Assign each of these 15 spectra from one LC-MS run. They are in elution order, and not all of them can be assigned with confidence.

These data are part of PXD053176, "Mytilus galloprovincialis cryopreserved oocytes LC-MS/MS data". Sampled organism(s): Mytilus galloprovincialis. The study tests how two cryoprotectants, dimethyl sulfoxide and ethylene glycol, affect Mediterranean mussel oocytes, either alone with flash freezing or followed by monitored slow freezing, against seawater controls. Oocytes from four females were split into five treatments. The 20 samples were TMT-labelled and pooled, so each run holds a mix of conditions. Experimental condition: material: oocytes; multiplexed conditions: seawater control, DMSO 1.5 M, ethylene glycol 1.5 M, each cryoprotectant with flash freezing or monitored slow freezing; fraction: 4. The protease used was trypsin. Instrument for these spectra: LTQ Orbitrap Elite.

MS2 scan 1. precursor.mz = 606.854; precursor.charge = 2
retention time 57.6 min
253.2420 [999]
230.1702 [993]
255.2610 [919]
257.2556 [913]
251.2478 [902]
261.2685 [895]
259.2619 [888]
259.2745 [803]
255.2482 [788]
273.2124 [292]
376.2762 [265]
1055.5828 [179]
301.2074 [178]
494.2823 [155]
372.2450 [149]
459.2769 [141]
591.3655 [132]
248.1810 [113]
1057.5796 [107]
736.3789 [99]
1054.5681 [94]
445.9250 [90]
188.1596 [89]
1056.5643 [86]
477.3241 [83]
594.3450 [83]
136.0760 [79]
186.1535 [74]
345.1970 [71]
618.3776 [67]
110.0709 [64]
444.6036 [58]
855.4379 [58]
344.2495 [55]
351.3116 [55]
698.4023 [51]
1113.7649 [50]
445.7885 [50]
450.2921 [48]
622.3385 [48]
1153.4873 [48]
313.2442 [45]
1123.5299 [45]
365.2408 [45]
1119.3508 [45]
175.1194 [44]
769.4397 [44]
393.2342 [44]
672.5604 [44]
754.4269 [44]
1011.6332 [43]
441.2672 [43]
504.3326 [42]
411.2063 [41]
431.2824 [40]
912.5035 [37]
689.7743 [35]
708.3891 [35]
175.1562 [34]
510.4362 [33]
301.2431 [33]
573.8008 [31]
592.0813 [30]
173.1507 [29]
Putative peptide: (+229.16)-AASYNTK(+229.16) (80%); else another sequence or form (20%)
Peaks accounted for: 136.0760 [Y immonium], 230.1702 [intact tag], 273.2124 [a1], 301.2074 [b1], 344.2495 [a2], 372.2450 [b2], 376.2762 [y1], 431.2824 [a3], 441.2672 [b3-H2O], 459.2769 [b3], 477.3241 [y2], 591.3655 [y3], 594.3450 [a4], 622.3385 [b4], 708.3891 [a5], 736.3789 [b5], 754.4269 [y4], 912.5035 [y6]

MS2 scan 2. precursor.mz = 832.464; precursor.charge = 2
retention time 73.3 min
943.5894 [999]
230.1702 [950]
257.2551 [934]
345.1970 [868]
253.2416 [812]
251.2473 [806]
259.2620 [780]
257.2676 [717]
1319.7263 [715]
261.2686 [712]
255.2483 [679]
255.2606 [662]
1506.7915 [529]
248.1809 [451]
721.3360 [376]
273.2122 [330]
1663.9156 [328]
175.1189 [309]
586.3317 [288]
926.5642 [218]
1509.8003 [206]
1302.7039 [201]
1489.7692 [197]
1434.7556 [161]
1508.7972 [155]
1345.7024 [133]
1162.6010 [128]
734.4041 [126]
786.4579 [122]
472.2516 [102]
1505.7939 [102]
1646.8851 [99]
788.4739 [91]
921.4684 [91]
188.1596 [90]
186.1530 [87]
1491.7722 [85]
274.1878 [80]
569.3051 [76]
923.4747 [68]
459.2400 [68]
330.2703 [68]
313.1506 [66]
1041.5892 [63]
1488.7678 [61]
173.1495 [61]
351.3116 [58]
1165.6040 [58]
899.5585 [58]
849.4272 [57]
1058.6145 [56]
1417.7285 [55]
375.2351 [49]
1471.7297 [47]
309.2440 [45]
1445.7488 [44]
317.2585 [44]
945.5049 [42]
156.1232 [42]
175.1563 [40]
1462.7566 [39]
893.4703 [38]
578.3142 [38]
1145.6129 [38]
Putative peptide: (+229.16)-N(+0.98)NFDK(+229.16)PNTVR (99%)
Monoisotopic mass: 1662.9095 Da
Order taken from the database: P6-N7
Peaks accounted for: 175.1189 [y1], 230.1702 [intact tag], 274.1878 [y2], 313.1506 [int. PNT], 345.1970 [b1], 375.2351 [y3], 459.2400 [b2], 472.2516 [y4-NH3], 569.3051 [y5-NH3], 578.3142 [a3], 586.3317 [y5], 721.3360 [b4], 734.4041 [int. NFDK(+229.16)], 926.5642 [y6-NH3], 943.5894 [y6], 1041.5892 [y7-NH3], 1058.6145 [y7], 1302.7039 [y9-NH3], 1319.7263 [y9], 1663.9156 [prec]

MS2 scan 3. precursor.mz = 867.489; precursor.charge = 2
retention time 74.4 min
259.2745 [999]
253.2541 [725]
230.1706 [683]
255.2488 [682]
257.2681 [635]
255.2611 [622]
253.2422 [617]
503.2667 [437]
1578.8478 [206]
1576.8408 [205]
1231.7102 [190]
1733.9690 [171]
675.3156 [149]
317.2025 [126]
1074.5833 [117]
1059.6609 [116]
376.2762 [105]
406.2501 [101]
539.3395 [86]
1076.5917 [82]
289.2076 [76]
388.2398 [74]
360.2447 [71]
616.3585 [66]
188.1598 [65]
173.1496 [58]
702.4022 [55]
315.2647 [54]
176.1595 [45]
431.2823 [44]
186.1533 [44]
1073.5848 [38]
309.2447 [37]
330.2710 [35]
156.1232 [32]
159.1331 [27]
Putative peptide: (+229.16)-SAN(+0.98)GDK(+229.16)YYK(+229.16) (90%)
Monoisotopic mass: 1732.9604 Da
Order taken from the database: G4-D5
Peaks accounted for: 230.1706 [intact tag], 289.2076 [a1], 317.2025 [b1], 360.2447 [a2], 376.2762 [y1], 388.2398 [b2], 503.2667 [b3], 539.3395 [y2], 616.3585 [y6(2+)], 675.3156 [b5], 702.4022 [y3], 1059.6609 [y4], 1231.7102 [y6], 1733.9690 [prec]

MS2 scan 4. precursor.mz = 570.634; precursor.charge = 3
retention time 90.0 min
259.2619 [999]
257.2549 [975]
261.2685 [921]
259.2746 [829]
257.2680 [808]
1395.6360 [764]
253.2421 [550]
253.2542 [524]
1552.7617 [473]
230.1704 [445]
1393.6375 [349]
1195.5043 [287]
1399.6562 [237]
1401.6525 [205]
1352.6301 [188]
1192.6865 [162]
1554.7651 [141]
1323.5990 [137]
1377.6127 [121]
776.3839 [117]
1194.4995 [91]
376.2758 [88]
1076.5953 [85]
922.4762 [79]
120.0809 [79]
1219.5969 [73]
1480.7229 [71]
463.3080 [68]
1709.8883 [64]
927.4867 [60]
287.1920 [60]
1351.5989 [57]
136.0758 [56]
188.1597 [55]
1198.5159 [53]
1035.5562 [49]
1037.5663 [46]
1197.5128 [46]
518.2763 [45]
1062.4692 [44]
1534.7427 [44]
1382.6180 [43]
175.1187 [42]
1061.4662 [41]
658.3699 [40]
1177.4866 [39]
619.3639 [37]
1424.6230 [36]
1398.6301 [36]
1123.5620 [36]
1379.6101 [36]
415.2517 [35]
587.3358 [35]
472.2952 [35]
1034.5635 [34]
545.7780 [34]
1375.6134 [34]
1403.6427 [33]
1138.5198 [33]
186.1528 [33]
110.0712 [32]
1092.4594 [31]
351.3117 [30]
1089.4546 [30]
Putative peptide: (+229.16)-GQTAAFQYESK(+229.16) with a sodium ion in place of a proton (+21.982 Da); the site is not settled (35%); else another sequence or form (65%)
Peaks accounted for: 120.0809 [F immonium], 136.0758 [Y immonium], 230.1704 [intact tag], 287.1920 [b1], 376.2758 [y1], 415.2517 [b2], 463.3080 [y2], 587.3358 [b4], 658.3699 [b5], 1123.5620 [y7], 1709.8883 [prec]

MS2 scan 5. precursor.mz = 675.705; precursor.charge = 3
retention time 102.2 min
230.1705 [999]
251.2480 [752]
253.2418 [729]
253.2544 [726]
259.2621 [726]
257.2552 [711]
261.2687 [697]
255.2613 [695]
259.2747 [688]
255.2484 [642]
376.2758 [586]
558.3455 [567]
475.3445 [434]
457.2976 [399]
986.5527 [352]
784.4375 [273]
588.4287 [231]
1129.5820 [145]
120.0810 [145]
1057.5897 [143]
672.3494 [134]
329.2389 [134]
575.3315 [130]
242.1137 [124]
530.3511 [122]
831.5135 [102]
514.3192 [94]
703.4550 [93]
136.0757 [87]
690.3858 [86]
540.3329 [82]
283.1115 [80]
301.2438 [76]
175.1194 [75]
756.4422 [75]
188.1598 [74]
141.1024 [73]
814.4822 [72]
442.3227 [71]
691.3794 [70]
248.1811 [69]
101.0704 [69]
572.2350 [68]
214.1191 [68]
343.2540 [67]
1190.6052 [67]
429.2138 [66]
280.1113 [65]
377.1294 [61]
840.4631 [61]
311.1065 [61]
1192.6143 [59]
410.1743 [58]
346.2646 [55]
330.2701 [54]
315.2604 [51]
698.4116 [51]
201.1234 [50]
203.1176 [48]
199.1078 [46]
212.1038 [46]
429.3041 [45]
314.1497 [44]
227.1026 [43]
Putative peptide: (+229.16)-VQTPEM(+15.99)FDQDIVK(+229.16) picked at isotope +1 (90%)
Monoisotopic mass: 2023.0702 Da
Order taken from the database: P4-E5, M6-D8
Peaks accounted for: 101.0704 [Q immonium], 120.0810 [F immonium], 230.1705 [intact tag], 301.2438 [a1], 329.2389 [b1], 376.2758 [y1], 429.3041 [a2], 457.2976 [b2], 475.3445 [y2], 530.3511 [a3], 540.3329 [b3-H2O], 558.3455 [b3], 588.4287 [y3], 703.4550 [y4], 756.4422 [a5], 784.4375 [b5], 814.4822 [y5-NH3], 831.5135 [y5]

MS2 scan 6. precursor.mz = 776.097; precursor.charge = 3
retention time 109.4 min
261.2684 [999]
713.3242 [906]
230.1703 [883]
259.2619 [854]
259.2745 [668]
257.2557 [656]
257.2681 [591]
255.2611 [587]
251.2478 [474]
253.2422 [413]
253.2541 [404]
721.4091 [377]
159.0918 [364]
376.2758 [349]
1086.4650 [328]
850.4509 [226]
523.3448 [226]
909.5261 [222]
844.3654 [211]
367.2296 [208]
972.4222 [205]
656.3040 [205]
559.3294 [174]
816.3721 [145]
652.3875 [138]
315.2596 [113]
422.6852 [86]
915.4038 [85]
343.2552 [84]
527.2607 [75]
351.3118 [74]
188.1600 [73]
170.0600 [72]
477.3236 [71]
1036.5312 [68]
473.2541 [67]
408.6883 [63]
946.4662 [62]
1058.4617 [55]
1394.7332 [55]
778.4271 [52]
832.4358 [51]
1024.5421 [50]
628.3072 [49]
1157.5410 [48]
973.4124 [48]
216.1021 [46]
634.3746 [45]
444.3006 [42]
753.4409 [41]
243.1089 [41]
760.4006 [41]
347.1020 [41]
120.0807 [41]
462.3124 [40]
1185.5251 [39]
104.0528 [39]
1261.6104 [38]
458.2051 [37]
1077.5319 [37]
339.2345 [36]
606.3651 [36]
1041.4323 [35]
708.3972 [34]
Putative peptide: (+229.16)-LTN(+0.98)SNADK(+229.16)NGVFETK(+229.16) (85%); else another sequence or form (15%)
Monoisotopic mass: 2325.2785 Da
Order taken from the database: S4-N5, A6-D7, K8-N9, G10-V11
Peaks accounted for: 120.0807 [F immonium], 230.1703 [intact tag], 315.2596 [a1], 343.2552 [b1], 376.2758 [y1], 444.3006 [b2], 477.3236 [y2], 559.3294 [b3], 606.3651 [y3], 753.4409 [y4], 760.4006 [b5], 778.4271 [b11-H2O(2+)], 909.5261 [y6], 946.4662 [b7]

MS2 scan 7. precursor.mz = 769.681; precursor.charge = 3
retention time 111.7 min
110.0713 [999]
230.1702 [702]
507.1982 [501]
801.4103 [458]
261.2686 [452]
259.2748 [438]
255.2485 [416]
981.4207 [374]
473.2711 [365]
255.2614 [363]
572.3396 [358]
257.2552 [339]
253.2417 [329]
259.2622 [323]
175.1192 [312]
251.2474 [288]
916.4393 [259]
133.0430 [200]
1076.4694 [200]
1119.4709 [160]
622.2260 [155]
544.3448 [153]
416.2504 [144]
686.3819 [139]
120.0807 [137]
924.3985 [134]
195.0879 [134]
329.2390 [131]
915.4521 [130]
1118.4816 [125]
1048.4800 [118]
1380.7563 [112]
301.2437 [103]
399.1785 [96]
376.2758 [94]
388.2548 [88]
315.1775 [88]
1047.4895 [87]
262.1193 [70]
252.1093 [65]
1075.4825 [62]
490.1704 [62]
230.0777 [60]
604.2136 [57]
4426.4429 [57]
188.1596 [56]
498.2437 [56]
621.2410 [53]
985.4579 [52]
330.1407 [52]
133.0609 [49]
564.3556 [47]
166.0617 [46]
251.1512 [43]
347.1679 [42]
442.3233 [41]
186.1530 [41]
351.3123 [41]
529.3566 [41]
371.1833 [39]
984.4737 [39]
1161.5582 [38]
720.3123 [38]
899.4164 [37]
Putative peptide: (+229.16)-WGVNDN(+0.98)C(+57.02)IHGGFVNC(+57.02)GDR (98%)
Monoisotopic mass: 2306.0160 Da
Order taken from the database: G11-F12, G16-D17
Peaks accounted for: 110.0713 [H immonium], 120.0807 [F immonium], 133.0430 [C(cam) immonium], 175.1192 [y1], 195.0879 [int. HG], 230.0777 [int. ND], 230.1702 [intact tag], 251.1512 [int. IH], 252.1093 [int. HGG], 262.1193 [int. GGF], 330.1407 [y3-NH3], 347.1679 [y3], 388.2548 [a1], 399.1785 [int. HGGF], 416.2504 [b1], 473.2711 [b2], 490.1704 [y4-NH3], 507.1982 [y4], 544.3448 [a3], 572.3396 [b3], 604.2136 [y5-NH3], 621.2410 [y5], 686.3819 [b4], 720.3123 [y6], 801.4103 [b5], 899.4164 [b6-NH3], 916.4393 [b6], 924.3985 [y8], 981.4207 [y9], 1048.4800 [a7], 1076.4694 [b7], 1118.4816 [y10]

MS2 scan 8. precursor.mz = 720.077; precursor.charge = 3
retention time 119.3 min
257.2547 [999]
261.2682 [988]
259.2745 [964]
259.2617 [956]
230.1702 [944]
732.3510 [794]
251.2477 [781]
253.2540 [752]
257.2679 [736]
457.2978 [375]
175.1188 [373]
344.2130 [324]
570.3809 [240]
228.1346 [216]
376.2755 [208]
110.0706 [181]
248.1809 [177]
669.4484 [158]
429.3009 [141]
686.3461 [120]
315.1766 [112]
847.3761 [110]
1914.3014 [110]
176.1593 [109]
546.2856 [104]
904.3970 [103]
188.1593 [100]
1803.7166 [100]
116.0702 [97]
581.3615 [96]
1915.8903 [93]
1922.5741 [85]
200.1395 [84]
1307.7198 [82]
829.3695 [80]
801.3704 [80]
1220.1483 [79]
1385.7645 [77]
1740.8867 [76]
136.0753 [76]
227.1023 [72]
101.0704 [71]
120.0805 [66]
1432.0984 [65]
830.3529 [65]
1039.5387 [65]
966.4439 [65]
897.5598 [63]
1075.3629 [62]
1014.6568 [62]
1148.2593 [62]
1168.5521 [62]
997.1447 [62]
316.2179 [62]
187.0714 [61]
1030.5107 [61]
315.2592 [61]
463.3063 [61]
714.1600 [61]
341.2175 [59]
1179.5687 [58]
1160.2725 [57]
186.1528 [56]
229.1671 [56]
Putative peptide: (+229.16)-NLIVIDK(+229.16)GN(+0.98)GEELER (90%)
Monoisotopic mass: 2157.2047 Da
Order taken from the database: I5-D6, G10-E11, E12-E14
Peaks accounted for: 175.1188 [y1], 230.1702 [intact tag], 316.2179 [a1], 344.2130 [b1], 429.3009 [a2], 457.2978 [b2], 546.2856 [y4], 570.3809 [b3], 669.4484 [b4], 732.3510 [y6], 829.3695 [y7-H2O], 830.3529 [y7-NH3], 847.3761 [y7], 897.5598 [b6], 904.3970 [y8]

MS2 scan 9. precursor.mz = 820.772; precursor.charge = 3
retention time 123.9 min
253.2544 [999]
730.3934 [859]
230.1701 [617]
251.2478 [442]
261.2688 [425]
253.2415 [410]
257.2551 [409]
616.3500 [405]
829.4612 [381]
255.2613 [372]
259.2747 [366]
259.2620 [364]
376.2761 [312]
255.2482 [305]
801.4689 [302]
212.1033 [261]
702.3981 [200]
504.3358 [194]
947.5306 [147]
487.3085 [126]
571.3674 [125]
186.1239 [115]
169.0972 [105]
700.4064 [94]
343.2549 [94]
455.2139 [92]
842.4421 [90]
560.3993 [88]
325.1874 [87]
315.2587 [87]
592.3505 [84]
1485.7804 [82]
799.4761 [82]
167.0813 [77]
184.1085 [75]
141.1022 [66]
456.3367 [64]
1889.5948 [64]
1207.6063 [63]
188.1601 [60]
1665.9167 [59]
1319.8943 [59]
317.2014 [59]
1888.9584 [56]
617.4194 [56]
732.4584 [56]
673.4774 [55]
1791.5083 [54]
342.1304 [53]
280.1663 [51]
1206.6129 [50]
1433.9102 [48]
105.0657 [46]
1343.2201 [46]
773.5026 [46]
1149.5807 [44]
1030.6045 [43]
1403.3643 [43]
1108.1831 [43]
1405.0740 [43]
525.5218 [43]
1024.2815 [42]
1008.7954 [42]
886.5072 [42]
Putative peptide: (+229.16)-SLGENVPNLTGSN(+0.98)SENIQK(+229.16) (85%); else (+229.16)-SLGENVPNLTGSNSEN(+0.98)IQK(+229.16) (5%)
The site of the modification is ambiguous.
Monoisotopic mass: 2459.2909 Da
Order taken from the database: L2-G3, P7-T10, S12-N13, S14-N16
Peaks accounted for for the first candidate: 230.1701 [intact tag], 317.2014 [b1], 325.1874 [int. PNL], 376.2761 [y1], 487.3085 [b3], 504.3358 [y2], 616.3500 [b4], 617.4194 [y3], 702.3981 [a5], 730.3934 [b5], 801.4689 [a6], 829.4612 [b6], 947.5306 [y6], 1149.5807 [y8], 1206.6129 [y9], 1207.6063 [y9 iso1]

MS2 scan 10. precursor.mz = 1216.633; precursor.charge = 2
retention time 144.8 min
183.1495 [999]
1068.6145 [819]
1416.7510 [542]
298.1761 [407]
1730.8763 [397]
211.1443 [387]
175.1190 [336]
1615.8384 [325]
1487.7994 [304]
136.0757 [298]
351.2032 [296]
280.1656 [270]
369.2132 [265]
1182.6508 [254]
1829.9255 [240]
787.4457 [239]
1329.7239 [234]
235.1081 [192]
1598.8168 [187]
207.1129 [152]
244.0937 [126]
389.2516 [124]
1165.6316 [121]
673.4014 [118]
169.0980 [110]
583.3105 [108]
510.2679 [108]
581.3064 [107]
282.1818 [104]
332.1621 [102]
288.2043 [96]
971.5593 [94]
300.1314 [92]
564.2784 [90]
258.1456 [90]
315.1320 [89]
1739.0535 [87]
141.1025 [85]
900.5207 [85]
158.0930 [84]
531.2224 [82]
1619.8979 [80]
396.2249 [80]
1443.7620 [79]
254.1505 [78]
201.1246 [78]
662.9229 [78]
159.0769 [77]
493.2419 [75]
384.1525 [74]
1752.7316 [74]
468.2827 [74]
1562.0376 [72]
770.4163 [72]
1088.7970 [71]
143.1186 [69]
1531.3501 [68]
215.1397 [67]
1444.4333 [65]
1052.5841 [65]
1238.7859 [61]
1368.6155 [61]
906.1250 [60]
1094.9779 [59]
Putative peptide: YAPISAVDQASFNPALNNAVTLR (99%)
Monoisotopic mass: 2431.2496 Da
Order taken from the database: Y1-A2, I4-A6, N18-V20
Peaks accounted for: 136.0757 [Y immonium], 141.1025 [int. AP-CO], 158.0930 [y1-NH3], 159.0769 [int. SA], 169.0980 [int. AP], 175.1190 [y1], 183.1495 [int. PI-CO], 201.1246 [int. IS], 207.1129 [a2], 211.1443 [int. PI], 215.1397 [int. TL], 235.1081 [b2], 244.0937 [int. DQ], 258.1456 [int. SAV], 280.1656 [int. PIS-H2O], 282.1818 [int. API], 288.2043 [y2], 298.1761 [int. PIS], 300.1314 [int. NNA], 315.1320 [int. DQA], 332.1621 [b3], 369.2132 [int. APIS], 389.2516 [y3], 396.2249 [int. NPAL], 468.2827 [int. PISAV], 510.2679 [int. PALNN], 581.3064 [int. PALNNA], 583.3105 [y11-NH3(2+)], 673.4014 [y6], 770.4163 [y7-NH3], 787.4457 [y7], 900.5207 [y8], 971.5593 [y9], 1068.6145 [y10], 1165.6316 [y11-NH3], 1182.6508 [y11], 1329.7239 [y12], 1416.7510 [y13], 1487.7994 [y14], 1598.8168 [y15-NH3], 1615.8384 [y15], 1730.8763 [y16], 1829.9255 [y17]

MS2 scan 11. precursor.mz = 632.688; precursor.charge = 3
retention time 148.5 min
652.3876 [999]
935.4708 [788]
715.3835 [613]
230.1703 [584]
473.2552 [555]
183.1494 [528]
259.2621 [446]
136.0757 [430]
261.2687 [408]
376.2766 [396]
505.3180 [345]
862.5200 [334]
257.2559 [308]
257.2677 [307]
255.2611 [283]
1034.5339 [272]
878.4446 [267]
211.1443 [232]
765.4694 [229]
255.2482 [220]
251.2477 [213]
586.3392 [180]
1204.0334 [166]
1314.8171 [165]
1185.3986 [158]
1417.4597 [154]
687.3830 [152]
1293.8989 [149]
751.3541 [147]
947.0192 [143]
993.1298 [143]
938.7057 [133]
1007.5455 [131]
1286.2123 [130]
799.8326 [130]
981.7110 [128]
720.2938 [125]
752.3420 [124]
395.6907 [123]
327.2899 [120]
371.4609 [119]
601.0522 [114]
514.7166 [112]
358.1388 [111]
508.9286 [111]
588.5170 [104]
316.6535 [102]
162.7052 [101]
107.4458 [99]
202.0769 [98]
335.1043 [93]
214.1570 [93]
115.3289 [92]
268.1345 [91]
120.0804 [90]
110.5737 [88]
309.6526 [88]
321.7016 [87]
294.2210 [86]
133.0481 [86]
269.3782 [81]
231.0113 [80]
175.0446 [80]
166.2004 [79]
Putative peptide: (+229.16)-QDVE(+14.02)YGVPIFEK(+229.16) (25%); else (+229.16)-QD(+14.02)VEYGVPIFEK(+229.16) (20%); else another sequence or form (55%)
The site of the modification is ambiguous.
Peaks accounted for for the first candidate: 120.0804 [F immonium], 136.0757 [Y immonium], 230.1703 [intact tag], 376.2766 [y1], 473.2552 [b2], 505.3180 [y2], 652.3876 [y3], 687.3830 [a4], 715.3835 [b4], 765.4694 [y4], 862.5200 [y5], 878.4446 [b5], 935.4708 [b6], 1034.5339 [b7]

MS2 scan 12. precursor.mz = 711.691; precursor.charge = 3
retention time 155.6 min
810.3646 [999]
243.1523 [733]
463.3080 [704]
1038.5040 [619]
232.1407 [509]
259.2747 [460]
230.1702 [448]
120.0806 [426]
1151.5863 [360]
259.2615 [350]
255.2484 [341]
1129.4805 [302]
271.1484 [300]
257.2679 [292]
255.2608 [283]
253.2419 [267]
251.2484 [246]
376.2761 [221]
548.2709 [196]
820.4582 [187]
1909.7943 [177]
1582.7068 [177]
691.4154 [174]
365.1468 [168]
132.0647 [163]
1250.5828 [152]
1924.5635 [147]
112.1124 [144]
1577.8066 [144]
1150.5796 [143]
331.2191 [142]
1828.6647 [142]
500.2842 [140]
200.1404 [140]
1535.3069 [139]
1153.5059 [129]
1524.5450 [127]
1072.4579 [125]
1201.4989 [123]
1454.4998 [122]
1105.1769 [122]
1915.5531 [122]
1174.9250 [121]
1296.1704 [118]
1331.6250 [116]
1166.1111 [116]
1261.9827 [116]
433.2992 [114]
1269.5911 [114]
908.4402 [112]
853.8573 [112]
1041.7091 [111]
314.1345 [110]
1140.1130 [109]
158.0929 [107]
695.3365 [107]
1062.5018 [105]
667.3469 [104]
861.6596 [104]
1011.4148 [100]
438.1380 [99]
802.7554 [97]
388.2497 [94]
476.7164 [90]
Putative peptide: (+229.16)-TC(+57.02)GFDFN(+0.98)GALEDISK(+229.16) (90%)
Monoisotopic mass: 2132.0502 Da
Order taken from the database: C2-G3, F6-N7, A9-L10, D12-I13
Peaks accounted for: 120.0806 [F immonium], 230.1702 [intact tag], 331.2191 [b1], 376.2761 [y1], 463.3080 [y2], 548.2709 [b3], 667.3469 [a4], 691.4154 [y4], 695.3365 [b4], 810.3646 [b5], 820.4582 [y5], 1072.4579 [b7], 1129.4805 [b8]

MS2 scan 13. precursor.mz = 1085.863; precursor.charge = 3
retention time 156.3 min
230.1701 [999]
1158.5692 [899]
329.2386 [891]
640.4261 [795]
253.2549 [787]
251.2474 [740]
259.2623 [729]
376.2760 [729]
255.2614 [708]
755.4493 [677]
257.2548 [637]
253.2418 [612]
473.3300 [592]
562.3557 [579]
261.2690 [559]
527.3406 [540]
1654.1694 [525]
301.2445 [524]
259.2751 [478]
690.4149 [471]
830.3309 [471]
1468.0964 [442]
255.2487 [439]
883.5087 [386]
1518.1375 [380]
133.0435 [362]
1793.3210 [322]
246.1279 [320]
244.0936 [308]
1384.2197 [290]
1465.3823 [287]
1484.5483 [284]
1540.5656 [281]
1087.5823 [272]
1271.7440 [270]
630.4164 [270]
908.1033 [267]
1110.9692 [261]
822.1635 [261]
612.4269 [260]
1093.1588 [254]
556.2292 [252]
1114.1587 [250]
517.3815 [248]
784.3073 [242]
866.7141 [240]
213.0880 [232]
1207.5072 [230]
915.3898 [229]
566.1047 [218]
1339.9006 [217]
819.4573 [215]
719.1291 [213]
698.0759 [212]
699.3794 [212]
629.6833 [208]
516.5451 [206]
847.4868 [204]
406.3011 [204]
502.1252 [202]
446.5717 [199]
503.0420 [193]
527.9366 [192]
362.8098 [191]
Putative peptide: (+229.16)-VPTIDQC(+57.02)DVN(+0.98)EVAC(+57.02)IYEAQEQWK(+229.16) picked at isotope +1 (80%); else (+229.16)-VPTIDQC(+57.02)DVNEVAC(+57.02)IYEAQ(+0.98)EQWK(+229.16) picked at isotope +1 (10%)
Peaks accounted for for the first candidate: 133.0435 [C(cam) immonium], 230.1701 [intact tag], 301.2445 [a1], 329.2386 [b1], 376.2760 [y1], 527.3406 [b3], 562.3557 [y2], 612.4269 [a4], 640.4261 [b4], 690.4149 [y3], 755.4493 [b5], 819.4573 [y4], 883.5087 [b6], 1158.5692 [b8]

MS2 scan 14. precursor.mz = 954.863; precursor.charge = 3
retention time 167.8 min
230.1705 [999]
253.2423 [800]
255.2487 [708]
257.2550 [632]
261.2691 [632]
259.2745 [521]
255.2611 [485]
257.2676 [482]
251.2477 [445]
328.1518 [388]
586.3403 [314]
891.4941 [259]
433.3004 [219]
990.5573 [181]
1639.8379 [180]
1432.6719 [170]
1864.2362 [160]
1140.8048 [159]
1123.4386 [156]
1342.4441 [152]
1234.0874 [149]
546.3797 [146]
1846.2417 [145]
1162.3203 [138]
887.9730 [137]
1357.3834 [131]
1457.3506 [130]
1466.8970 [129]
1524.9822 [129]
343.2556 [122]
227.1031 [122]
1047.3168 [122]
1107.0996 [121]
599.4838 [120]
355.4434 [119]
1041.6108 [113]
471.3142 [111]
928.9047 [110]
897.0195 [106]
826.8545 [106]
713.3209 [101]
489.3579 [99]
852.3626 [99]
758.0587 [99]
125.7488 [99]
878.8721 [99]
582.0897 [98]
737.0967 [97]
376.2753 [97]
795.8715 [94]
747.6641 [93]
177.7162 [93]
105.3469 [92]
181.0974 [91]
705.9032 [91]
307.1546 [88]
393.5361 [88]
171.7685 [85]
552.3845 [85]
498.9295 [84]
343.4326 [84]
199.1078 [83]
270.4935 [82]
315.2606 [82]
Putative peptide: (+229.16)-LQDIK(+229.16)LN(+0.98)DVC(+57.02)DVVSEELGK(+229.16) (70%); else another sequence or form (30%)
Peaks accounted for: 230.1705 [intact tag], 315.2606 [a1], 343.2556 [b1], 376.2753 [y1], 433.3004 [y2], 471.3142 [b2], 546.3797 [y3], 586.3403 [b3], 891.4941 [y6], 990.5573 [y7]

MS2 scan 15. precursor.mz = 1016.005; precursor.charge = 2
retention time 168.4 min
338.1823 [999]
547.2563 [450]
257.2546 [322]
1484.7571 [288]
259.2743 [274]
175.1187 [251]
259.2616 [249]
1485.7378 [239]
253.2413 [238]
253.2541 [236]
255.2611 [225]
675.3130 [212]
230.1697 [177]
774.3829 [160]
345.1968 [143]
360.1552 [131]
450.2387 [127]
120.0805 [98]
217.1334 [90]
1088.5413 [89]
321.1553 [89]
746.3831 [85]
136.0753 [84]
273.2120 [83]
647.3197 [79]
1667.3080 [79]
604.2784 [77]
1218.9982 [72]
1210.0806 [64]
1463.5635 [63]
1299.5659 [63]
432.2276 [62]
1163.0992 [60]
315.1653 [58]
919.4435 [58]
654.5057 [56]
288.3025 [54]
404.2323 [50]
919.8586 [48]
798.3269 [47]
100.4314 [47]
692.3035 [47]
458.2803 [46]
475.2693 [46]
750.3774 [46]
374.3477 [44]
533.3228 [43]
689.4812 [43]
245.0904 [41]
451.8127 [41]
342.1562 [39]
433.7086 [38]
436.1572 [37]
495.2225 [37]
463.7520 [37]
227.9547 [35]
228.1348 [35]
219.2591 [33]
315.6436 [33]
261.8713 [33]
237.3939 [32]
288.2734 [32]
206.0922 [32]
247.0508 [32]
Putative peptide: (+229.16)-DSN(+0.98)GAVINSVFPFDYR (99%)
Monoisotopic mass: 2029.9948 Da
Order taken from the database: I7-S9, V10-D14
Peaks accounted for: 120.0805 [F immonium], 136.0753 [Y immonium], 175.1187 [y1], 228.1348 [int. IN], 230.1697 [intact tag], 315.1653 [int. INS], 321.1553 [y2-NH3], 338.1823 [y2], 345.1968 [b1], 360.1552 [int. PFD], 404.2323 [a2], 432.2276 [b2], 547.2563 [b3], 604.2784 [b4], 647.3197 [a5], 675.3130 [b5], 746.3831 [a6], 774.3829 [b6], 1088.5413 [b9], 1484.7571 [y13]